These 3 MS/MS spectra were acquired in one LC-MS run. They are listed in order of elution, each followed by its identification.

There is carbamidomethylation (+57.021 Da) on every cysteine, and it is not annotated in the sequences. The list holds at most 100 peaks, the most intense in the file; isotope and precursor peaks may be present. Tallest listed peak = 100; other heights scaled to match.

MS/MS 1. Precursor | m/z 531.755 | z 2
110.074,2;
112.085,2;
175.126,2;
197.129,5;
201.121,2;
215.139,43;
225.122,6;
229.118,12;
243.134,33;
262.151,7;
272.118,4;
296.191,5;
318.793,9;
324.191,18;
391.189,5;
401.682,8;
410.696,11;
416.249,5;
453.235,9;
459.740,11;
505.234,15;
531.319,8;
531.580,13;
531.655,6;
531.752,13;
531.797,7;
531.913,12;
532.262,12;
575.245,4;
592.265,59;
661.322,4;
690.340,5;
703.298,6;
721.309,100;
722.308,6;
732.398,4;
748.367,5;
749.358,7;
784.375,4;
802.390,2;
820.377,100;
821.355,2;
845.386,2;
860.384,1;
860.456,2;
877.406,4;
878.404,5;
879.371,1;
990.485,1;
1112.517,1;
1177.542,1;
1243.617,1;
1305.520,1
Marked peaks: 262.151 y2 +SR; 391.189 y3 +E; 505.234 y4 +N; 592.265 y5 +S; 721.309 y6 +E; 820.377 y7 +V; 410.696 y7^2; 243.134 b2 +EI; 575.245 y5-17; 703.298 y6-18; 401.682 y7-18^2; 225.122 b2-18; 324.191 b3-18; 453.235 b4-18; 215.139 a2; 531.752 p^2; 201.121 VE-28 internal; 229.118 VE internal; 112.085 imm. R-17; 722.308 y6+i
Match: EIVESNESR
Probability: 0.99
Modified residues: none; Calculated mass: 1061.4989 Da; Neutral mass: 1061.495 Da

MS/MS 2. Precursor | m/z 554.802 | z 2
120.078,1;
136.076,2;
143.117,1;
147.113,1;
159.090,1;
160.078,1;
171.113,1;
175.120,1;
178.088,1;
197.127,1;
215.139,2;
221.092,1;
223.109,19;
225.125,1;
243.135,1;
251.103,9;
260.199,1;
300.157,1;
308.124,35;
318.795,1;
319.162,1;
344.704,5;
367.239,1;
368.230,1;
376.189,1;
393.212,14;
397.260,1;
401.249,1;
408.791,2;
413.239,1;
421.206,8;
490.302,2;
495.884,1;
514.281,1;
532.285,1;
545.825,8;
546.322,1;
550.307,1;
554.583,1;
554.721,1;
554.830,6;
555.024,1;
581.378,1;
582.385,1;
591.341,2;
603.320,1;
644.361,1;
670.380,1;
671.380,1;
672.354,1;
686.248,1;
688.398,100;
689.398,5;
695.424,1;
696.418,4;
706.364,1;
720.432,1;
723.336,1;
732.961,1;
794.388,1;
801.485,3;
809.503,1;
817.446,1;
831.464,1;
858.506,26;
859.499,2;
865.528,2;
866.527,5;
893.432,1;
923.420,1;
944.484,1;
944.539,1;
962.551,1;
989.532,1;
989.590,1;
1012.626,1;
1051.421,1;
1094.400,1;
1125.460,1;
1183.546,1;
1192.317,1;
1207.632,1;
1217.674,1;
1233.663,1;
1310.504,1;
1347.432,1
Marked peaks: 175.120 y1 +R; 490.302 y4 +ITT; 591.341 y5 +T; 688.398 y6 +P; 344.704 y6^2; 801.485 y7 +L; 401.249 y7^2; 858.506 y8 +G; 251.103 b2 +SY; 308.124 b3 +G; 421.206 b4 +L; 670.380 y6-18; 223.109 a2; 393.212 a4; 143.117 GL-28 internal; 171.113 GL internal; 197.127 TI-18 internal; 215.139 TI internal; 221.092 YG internal; 413.239 PTIT internal; 136.076 imm. Y; 671.380 y6-18+i; 689.398 y6+i
Match: SYGLPTITTR
Probability: 0.99
Modified residues: none; Calculated mass: 1107.5924 Da; Protein: UDP-4-keto-6-deoxy-D-glucose 3,5-epimerase/UDP-4-keto-L-rhamnose 4-keto-reductase (CEY00_Acc10023, A0A2R6R4P6); Protein's organism: Actinidia chinensis; Neutral mass: 1107.589 Da

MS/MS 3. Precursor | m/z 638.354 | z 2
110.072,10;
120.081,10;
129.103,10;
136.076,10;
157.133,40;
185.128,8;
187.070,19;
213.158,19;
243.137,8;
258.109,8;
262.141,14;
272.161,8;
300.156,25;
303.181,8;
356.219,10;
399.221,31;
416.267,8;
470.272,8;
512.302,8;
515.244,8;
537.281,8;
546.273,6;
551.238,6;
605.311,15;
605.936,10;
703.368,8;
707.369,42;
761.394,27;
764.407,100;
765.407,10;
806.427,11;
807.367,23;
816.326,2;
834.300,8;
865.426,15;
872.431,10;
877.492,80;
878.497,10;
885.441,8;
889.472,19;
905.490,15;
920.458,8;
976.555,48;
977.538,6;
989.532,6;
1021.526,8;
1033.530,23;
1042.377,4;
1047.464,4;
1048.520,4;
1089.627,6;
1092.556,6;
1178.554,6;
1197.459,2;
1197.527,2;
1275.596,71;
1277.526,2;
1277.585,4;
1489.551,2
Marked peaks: 303.181 y2 +QR; 416.267 y3 +L; 707.369 y5 +YQ; 764.407 y6 +G; 877.492 y7 +L; 976.555 y8 +V; 1089.627 y9 +I; 187.070 b2 +DA; 300.156 b3 +I; 399.221 b4 +V; 512.302 b5 +L; 272.161 a3; 136.076 imm. Y; 765.407 y6+i; 878.497 y7+i
Match: DAIVLGYQLQR
Probability: 0.99
Modified residues: none; Calculated mass: 1274.6983 Da; Protein: L-arabinokinase (CEY00_Acc28187, A0A2R6PML6); Protein's organism: Actinidia chinensis; Neutral mass: 1274.693 Da

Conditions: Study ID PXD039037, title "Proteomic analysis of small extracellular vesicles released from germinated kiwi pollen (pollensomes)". The sample was obtained from Actinidia chinensis. EVs pelleted by ultracentrifugation (100000 g) from germination medium, lysed in RIPA, S-trap trypsin digestion, RP-HPLC (C18 microflow) on TripleTOF 6600+, data-dependent acquisition (Top 30). Sample details: material: extracellular vesicles from pollen; treatment: germinated pollen; medium: germination medium (10% sucrose, boric acid, calcium nitrate). The digestion used trypsin. Instrument of acquisition: TripleTOF 6600.